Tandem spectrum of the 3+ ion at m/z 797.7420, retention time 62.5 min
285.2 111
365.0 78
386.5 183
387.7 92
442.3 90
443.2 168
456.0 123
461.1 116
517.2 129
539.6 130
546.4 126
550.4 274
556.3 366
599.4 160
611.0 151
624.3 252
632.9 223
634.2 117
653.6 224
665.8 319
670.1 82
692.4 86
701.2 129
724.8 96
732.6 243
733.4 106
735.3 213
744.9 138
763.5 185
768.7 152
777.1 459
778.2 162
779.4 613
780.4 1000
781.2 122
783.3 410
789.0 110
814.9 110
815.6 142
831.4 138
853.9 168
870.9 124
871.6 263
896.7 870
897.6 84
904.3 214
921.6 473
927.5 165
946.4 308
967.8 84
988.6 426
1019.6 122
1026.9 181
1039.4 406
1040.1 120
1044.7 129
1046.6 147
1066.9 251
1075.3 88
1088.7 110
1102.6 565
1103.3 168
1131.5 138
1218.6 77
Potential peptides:
1) EVASYPDGELM[Oxidation]QQILDVAGVLK - fairly high, 90%
Elemental formula: C105H171N25O36S
Intensity explained: 24%
Bonds covered: 8 of 21
Observed mass: 2390.204 Da
Order taken from the database: V2-A3, S4-Y5, P6-D7, G8-L10, M11-Q13, I14-A18, G19-V20, L21-K22
Peak annotations:
mz,ion
550.4,b5+
665.8,y12++
780.4,b14-H2O++
815.6,y15++
921.6,y17++
927.5,y9+
988.6,b18++
1046.6,y19++
1066.9,b20++
1131.5,y21++

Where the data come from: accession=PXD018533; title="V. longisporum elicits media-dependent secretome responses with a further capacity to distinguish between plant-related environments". Sample species: Verticillium longisporum. The sample: strain: Vl43; material: culture supernatant (exoproteome); medium: simulated xylem medium; time: 4 days in test medium after 4 days pre-culture. Proteins were proteolysed with trypsin. Fragmentation was carried out by CID, with LTQ Orbitrap Velos as the instrument. Low-resolution MS/MS; allow 0.5 m/z on fragment masses.